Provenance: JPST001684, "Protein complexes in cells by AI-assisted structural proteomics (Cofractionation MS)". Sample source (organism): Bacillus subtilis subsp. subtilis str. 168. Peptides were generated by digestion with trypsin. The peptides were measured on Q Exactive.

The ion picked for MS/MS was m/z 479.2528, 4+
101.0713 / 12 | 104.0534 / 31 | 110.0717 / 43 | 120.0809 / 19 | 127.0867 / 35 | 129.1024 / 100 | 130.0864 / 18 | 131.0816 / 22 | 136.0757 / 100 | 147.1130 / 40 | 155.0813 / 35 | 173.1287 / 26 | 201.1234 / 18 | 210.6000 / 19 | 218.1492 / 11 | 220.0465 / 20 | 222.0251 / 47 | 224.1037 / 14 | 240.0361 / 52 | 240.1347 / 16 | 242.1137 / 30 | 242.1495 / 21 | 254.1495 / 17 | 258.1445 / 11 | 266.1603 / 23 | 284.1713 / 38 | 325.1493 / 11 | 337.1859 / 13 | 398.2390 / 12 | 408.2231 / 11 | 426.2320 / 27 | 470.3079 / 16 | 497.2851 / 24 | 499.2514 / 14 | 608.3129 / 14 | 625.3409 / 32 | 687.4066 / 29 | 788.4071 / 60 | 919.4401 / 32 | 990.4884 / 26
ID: VKGPTSPGSLAMYQNVHK 90%
Theoretical neutral mass: 1912.9829 Da
Precursor error: -0.4 ppm
Matched intensity: 72%
Protein match: Uncharacterized HTH-type transcriptional regulator YdgG (ydgG, P96705)
Taxon: Bacillus subtilis
Neutral mass: 1912.982 Da
Fragment annotation:
  101.0713 imm(Q)
  104.0534 imm(M)
  110.0717 imm(H)
  127.0867 int. GP-CO
  129.1024 y1-H2O
  130.0864 y1-NH3
  136.0757 imm(Y)
  147.1130 y1
  155.0813 int. GP
  173.1287 int. SL-CO
  201.1234 int. SL
  224.1037 int. SPG-H2O
  240.1347 int. GSL-H2O
  242.1137 int. SPG
  242.1495 b5++
  258.1445 int. GSL
  266.1603 y2-H2O
  284.1713 y2
  426.2320 int. PGSLA
  497.2851 y4
  608.3129 y5-NH3
  625.3409 y5
  788.4071 y6
  919.4401 y7
  990.4884 y8